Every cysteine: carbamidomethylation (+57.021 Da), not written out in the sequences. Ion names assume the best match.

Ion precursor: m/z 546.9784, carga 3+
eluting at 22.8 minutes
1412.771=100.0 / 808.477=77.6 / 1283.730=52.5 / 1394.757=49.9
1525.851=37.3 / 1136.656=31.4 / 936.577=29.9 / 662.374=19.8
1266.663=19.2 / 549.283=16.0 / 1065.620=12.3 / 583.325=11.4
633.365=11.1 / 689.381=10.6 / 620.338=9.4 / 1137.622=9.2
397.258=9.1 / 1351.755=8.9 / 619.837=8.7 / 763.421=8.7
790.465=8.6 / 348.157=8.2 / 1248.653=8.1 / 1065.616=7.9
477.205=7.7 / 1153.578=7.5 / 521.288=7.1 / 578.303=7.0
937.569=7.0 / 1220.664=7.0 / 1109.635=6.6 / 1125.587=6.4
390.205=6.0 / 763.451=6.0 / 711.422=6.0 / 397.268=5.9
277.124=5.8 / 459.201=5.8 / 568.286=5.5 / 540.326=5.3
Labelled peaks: y3 +HLK (397.26) | y5 +GE (583.33) | y6 +K (711.42) | y7 +P (808.48) | y8 +K (936.58) | y9 +E (1065.62) | y10 +A (1136.66) | y11 +F (1283.73) | y12 +E (1412.77) | y13 +I (1525.85) | y7-H2O (790.47) | y11-H2O++ (633.37) | y12-H2O (1394.76) | EFA internal (348.16) | IEF internal (390.21) | EFAE internal (477.21) | PKGEH internal (549.28) | PKGEHL internal (662.37)
Rank 1: IIEFAEKPKGEHLK (high, 99%)
PTMs: none; Calculated monoisotopic mass: 1637.9141 Da; Matched intensity: 73%; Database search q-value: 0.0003; Precursor neutral mass: 1637.913 Da

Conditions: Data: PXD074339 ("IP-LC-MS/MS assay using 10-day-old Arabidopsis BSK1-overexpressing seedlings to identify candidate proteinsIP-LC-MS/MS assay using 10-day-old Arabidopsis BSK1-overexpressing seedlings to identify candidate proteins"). Sample origin: Arabidopsis thaliana. Experimental condition: material: seedlings; time: 10 days; extract: anti-GFP immunoprecipitation. Digestion protease: trypsin. Instrument: timsTOF Pro (fragmentation by CID).